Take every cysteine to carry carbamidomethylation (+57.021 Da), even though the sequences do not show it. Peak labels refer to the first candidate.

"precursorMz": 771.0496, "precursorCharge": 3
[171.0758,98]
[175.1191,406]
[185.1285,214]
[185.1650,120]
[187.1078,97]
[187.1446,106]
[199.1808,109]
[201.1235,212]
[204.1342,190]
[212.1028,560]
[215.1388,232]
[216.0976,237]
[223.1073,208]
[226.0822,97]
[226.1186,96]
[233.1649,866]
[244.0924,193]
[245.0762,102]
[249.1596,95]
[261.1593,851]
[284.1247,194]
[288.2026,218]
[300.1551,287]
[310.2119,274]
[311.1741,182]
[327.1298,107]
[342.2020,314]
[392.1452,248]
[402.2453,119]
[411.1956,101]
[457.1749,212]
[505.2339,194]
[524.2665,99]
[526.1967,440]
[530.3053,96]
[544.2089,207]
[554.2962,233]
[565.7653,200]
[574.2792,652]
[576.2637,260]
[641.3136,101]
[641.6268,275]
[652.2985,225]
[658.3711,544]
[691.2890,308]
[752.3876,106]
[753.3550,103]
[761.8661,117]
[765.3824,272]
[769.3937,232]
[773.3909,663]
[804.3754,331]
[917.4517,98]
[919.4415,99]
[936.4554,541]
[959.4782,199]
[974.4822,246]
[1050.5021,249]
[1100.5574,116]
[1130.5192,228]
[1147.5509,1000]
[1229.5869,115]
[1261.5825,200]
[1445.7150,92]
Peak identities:
1147.5509  y9
233.1649  a2
261.1593  b2
773.3909  y6
574.2792  y9(2+)
212.1028  NP internal
936.4554  y7
175.1191  y1
765.3824  b6
1050.5021  y8
392.1452  DEF internal
216.0976  TN internal
1130.5192  y9-NH3
288.2026  y2
185.1285  LA internal
1261.5825  y10
565.7653  y9-NH3(2+)
244.0924  DQ internal
402.2453  y3
245.0762  DE internal
530.3053  y4
Likeliest peptide: IFIDEFLATNPNYDQQNLR (0.99)
Molecular formula: C104H155N27O33
Calculated mass: 2310.1281 Da
Precursor error: -0.5 ppm
Explained intensity: 50%
Backbone bonds with an ion: 11 of 18
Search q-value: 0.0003
Protein match: Uncharacterized protein (GL50803_0094287, A8BHF1)
Residues: 433-451
Precursor neutral mass: 2310.127 Da
Order not fixed by the main ion series: I1-F2, I3-F6, L7-T9, D14-Q15

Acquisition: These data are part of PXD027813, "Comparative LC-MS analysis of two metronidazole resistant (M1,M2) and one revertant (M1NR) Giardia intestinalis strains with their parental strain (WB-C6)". Taxon: Giardia lamblia ATCC 50803. Experimental condition: material: trophozoite cells; medium: TYI-S-33; strain: WB-C6; genotype: parental, metronidazole sensitive. The peptides come from proteins digested with trypsin. Peptides were fragmented with HCD and the spectra were recorded on Q Exactive Plus.